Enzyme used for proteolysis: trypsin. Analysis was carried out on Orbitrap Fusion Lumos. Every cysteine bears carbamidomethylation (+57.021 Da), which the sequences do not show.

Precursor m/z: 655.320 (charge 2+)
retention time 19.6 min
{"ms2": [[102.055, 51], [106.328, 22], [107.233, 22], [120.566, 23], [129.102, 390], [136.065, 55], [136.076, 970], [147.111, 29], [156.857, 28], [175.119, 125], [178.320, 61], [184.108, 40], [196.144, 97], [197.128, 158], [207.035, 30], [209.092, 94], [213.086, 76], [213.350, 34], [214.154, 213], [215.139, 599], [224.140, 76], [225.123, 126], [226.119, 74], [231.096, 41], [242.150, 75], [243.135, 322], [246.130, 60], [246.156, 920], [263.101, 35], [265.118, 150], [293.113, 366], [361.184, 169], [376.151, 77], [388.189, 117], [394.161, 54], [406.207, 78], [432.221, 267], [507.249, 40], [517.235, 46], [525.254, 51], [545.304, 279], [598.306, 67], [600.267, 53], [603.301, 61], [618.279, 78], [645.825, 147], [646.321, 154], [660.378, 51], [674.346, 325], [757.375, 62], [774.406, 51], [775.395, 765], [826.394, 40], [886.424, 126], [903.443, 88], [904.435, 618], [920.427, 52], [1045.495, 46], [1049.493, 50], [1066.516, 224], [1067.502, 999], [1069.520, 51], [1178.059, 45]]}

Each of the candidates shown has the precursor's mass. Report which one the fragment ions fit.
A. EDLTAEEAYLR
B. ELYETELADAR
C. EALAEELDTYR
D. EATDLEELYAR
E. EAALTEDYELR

ELYETELADAR (B).

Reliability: 0.99
Annotation:
y(1)	175.119
y(2)	246.156
y(3)	361.184
y(4)	432.221
y(5)	545.304
y(6)	674.346
y(7)	775.395
y(8)	904.435
y(9)	1067.502
b(2)	243.135
y(8)-18	886.424
y(9)-18	1049.493
y(9)-18(2+)	525.254
b(2)-18	225.123
b(3)-18	388.189
b(4)-18	517.235
b(5)-18	618.279
a(1)	102.055
a(2)	215.139
internal ET-18	213.086
internal ET	231.096
internal YE-28	265.118
internal YE	293.113
internal YET-18	376.151
internal YET	394.161
internal LYET	507.249
Imm-Y	136.076